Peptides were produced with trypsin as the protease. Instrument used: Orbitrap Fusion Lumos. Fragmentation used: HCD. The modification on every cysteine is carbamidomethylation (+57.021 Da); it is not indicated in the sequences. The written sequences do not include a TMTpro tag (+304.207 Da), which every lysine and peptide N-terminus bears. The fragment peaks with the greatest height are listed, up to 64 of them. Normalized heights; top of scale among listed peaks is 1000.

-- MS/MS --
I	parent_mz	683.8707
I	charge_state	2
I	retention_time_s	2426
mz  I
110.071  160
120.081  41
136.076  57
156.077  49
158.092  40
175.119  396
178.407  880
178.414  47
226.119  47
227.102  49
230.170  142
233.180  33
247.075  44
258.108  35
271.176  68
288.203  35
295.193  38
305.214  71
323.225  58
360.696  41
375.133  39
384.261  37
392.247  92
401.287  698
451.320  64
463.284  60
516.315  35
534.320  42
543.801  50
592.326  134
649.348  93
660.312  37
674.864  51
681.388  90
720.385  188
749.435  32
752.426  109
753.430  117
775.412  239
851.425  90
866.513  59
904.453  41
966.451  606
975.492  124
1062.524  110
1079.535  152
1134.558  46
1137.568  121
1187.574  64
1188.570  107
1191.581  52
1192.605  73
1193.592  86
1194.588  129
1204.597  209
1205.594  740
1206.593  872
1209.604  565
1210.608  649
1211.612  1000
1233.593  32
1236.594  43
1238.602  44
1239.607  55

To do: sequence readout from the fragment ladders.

The neutral mass calculated from the precursor m/z 683.8707 and charge 2+ is 1365.727 Da.

y ladder as read from the C-terminus, with water plus a proton (19.018) as the base:
y1 175.119: +156.101 = R
y2 288.203: +113.084 = L/I
y3 401.287: +113.084 = L/I
y4 516.315: +115.028 = D
y? 775.412: +259.097 = tentatively C(+57.02) + V, or M + Q, order unknown
y? 904.453: +129.041 = E
y? 975.492: +71.039 = A
From: last y ion; to: whole peptide (MH+); difference: 391.24 = S with the terminal +304.21

b ladder, starting at 1.007 for a proton, read from the N-terminus:
b1 392.247: +391.240 = S with the terminal +304.21
b2 463.284: +71.037 = A
b3 592.326: +129.042 = E
b4 649.348: +57.022 = G
b5 720.385: +71.037 = A
b6 851.425: +131.040 = M
b7 966.451: +115.026 = D
b8 1079.535: +113.084 = L/I
The whole peptide (MH+ - H2O) lies 269.19 above the last b ion, matching tentatively L/I + R, order unknown

Spectrum assigned to SAEGAMDLLR (calc. 1365.725 Da). Note that the steps do not separate L from I.

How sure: firm
Ion assignments:
175.119 → y1
288.203 → y2
401.287 → y3
516.315 → y4
775.412 → y7
904.453 → y8
975.492 → y9
392.247 → b1
463.284 → b2
592.326 → b3
649.348 → b4
720.385 → b5
851.425 → b6
966.451 → b7
1079.535 → b8
158.092 → y1-NH3
271.176 → y2-NH3
384.261 → y3-NH3
674.864 → precursor-H2O^2+
258.108 → internal AEG
375.133 → internal GAMD
305.214 → intact tag